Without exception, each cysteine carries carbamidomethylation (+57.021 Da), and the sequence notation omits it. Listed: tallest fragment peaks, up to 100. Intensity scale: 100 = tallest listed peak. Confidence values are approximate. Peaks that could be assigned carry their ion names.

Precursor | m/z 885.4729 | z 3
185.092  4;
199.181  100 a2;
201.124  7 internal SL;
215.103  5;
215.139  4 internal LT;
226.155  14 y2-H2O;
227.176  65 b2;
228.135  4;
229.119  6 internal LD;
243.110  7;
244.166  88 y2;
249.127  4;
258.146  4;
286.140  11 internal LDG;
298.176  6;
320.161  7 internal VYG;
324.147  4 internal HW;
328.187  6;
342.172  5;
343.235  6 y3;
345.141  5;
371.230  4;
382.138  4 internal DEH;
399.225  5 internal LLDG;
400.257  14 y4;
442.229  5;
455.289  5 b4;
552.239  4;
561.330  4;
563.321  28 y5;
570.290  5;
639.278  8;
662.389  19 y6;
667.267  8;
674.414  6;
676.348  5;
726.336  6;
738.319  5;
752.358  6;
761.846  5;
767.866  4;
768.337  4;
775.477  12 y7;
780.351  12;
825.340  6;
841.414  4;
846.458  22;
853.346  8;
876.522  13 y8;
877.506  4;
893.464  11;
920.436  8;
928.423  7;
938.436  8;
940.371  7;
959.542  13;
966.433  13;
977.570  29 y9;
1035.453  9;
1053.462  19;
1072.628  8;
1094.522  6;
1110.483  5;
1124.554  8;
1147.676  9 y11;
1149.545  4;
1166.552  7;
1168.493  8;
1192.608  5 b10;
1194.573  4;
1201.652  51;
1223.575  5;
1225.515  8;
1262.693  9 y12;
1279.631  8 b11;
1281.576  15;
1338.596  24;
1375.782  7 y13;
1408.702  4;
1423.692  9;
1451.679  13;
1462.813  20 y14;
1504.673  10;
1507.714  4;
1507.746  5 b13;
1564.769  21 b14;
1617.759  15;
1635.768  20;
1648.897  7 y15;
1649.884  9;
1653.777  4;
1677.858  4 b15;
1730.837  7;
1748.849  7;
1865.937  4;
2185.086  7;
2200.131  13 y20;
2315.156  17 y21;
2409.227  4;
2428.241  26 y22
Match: LLLDGLDEHWSLDGLTTLVYGVPK
Match probability: 99%
Modifications: none
Chemical formula: C123H192N28O37
Theoretical neutral mass: 2653.4003 Da
Precursor mass error: -1.3 ppm
Explained intensity: 52%
Cleavages seen: 17 of 23
Protein: Lysine--tRNA ligase (lysS, A0ABY3Z3N2)
Organism: Streptomyces rimosus
Stretches of unproven order: G5-H9, P23-K24

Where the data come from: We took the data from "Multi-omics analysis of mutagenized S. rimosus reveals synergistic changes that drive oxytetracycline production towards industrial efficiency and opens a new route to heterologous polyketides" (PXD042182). The sample material stems from Streptomyces rimosus subsp. rimosus. Sample details: material: cells. Digestion of the proteins employed trypsin. Acquired on Q Exactive HF. Charge deconvolution was applied to those fragments whose charge was readable.